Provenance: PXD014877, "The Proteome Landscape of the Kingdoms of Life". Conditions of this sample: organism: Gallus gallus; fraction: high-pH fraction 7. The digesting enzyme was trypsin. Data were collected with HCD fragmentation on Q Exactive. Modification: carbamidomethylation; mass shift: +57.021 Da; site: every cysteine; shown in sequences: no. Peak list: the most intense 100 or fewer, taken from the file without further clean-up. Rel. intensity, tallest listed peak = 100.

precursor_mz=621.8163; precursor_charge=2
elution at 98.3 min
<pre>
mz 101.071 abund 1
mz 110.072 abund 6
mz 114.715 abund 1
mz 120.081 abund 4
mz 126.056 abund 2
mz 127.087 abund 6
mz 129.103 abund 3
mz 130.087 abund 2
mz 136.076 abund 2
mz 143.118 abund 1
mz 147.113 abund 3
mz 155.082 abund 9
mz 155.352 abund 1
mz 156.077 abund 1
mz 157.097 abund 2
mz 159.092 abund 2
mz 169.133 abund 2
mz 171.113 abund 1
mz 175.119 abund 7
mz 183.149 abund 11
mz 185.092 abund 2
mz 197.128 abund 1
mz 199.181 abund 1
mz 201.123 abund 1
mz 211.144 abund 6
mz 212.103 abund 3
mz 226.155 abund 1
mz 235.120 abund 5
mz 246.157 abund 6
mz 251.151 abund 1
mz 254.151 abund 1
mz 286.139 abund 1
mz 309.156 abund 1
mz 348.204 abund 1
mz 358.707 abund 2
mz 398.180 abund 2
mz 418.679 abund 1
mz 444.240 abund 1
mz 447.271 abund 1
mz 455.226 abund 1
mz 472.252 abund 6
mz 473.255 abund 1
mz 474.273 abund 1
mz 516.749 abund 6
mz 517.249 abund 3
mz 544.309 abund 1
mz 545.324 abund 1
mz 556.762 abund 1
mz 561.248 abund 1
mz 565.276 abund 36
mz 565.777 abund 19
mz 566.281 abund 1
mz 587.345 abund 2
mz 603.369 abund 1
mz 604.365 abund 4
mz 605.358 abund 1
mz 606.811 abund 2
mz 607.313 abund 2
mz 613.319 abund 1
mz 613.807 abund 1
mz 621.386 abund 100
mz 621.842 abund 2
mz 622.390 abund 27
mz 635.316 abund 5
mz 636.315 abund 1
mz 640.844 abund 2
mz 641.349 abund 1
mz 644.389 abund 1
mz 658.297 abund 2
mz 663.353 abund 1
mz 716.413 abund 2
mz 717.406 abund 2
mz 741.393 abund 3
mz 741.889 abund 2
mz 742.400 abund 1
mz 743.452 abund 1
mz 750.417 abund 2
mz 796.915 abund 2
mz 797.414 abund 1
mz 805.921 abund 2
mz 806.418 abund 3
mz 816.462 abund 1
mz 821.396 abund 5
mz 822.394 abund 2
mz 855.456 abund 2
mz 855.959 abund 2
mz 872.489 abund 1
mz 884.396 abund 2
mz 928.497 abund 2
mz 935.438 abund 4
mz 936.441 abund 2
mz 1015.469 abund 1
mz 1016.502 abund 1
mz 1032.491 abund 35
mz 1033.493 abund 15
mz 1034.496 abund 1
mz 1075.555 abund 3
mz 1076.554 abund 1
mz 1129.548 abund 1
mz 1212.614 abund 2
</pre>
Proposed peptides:
1) LPPNWYPEAR | 0.75
2) IPPNWYPEAR | 0.25
Mass alone cannot separate the I and L versions.
Peak identities for the leading candidate: 136.076 -> Y immonium; 159.092 -> W immonium; 175.119 -> y1; 183.149 -> a2; 211.144 -> b2; 212.103 -> internal PN; 246.157 -> y2; 309.156 -> y5-H2O(2+); 398.180 -> internal PNW; 455.226 -> y4-NH3; 472.252 -> y4; 473.255 -> y4 M+1; 516.749 -> y8(2+); 517.249 -> y8(2+) M+1; 556.762 -> y9-NH3(2+); 561.248 -> internal PNWY; 565.276 -> y9(2+); 565.777 -> y9(2+) M+1; 566.281 -> y9(2+) M+2; 635.316 -> y5; 636.315 -> y5 M+1; 658.297 -> internal PPNWY; 821.396 -> y6; 822.394 -> y6 M+1; 935.438 -> y7; 936.441 -> y7 M+1; 1015.469 -> y8-NH3; 1032.491 -> y8; 1033.493 -> y8 M+1; 1034.496 -> y8 M+2; 1129.548 -> y9